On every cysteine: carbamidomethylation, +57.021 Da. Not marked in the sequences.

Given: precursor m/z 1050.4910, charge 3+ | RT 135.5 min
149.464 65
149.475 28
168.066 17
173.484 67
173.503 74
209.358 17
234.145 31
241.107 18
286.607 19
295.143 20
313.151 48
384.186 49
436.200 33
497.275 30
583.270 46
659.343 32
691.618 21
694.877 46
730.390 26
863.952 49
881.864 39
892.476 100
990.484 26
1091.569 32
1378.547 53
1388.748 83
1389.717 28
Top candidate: TPSSMENDSSNLDPSQAPSLAQPLVFSN[Deamidated]SK 90%
Monoisotopic mass: 3148.4507 Da
Bond coverage: 8 of 29
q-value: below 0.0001
Measured neutral mass: 3148.451 Da
Peak annotations: y2+ 234.145 | int. PSQ 313.151 | int. PSQA 384.186 | y4+ 436.200 | int. PSLAQ 497.275 | y5+ 583.270 | int. PLVFSN[Deamidated] 659.343 | y13++ 694.877 | y14++ 730.390 | y8+ 892.476 | y10+ 1091.569 | b13+ 1378.547 | y13+ 1388.748

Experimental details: The biological material was derived from Mus musculus. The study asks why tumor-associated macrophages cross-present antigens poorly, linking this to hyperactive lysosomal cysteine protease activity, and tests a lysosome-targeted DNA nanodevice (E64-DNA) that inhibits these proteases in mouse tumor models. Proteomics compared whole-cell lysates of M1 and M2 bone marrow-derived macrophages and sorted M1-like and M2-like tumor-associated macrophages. Digestion: trypsin. The measurements used Orbitrap Fusion Lumos as the mass spectrometer and HCD for fragmentation.